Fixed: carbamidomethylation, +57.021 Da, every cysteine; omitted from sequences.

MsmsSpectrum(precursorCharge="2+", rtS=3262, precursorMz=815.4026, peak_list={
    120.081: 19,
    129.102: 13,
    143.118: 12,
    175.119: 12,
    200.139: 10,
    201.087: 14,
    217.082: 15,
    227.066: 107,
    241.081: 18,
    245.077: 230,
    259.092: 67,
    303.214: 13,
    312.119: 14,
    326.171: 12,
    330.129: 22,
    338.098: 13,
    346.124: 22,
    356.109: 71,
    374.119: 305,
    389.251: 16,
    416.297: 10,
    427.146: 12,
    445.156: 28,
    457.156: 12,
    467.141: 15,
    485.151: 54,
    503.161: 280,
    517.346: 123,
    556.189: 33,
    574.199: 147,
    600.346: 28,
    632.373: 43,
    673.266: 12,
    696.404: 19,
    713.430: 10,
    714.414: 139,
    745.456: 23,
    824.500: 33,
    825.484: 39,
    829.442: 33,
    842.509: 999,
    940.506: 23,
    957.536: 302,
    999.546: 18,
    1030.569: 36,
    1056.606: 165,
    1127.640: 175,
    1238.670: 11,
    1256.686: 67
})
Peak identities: y2 +RK = 303.214 | y3 +L = 416.297 | y4 +T = 517.346 | y5 +D = 632.373 | y6 +L = 745.456 | y7 +P = 842.509 | y8 +D = 957.536 | y9 +V = 1056.606 | y10 +A = 1127.640 | y11 +E = 1256.686 | b2 +(ac)-SD = 245.077 | b3 +E = 374.119 | b4 +E = 503.161 | b5 +A = 574.199 | b6 +V = 673.266 | y1-H2O = 129.102 | y7-H2O = 824.500 | y7-NH3 = 825.484 | y8-NH3 = 940.506 | y11-H2O = 1238.670 | b2-H2O = 227.066 | b3-H2O = 356.109 | b4-H2O = 485.151 | b5-H2O = 556.189 | a2 = 217.082 | a3 = 346.124 | int(EA) = 201.087 | int(EE-H2O) = 241.081 | int(EE) = 259.092 | int(EEA-H2O) = 312.119 | int(DPL) = 326.171 | int(EEA) = 330.129 | int(DEEA) = 445.156 | int(PLDTLR) = 696.404
Possible identities:
#1 (ac)-SDEEAVDPLDTLRK | near certain
Formula: C68H112N18O28
Matched intensity: 90%
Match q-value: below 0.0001
Stretches of unproven order: S1-D2, R13-K14

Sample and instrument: Sample: Schistosoma mansoni. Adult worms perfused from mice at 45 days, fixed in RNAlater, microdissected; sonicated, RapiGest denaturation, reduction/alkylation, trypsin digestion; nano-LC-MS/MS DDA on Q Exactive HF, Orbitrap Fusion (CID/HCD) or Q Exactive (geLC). Recorded for this sample: material: esophageal fragment; time: adult, 45 days after mouse infection. Protease used: trypsin.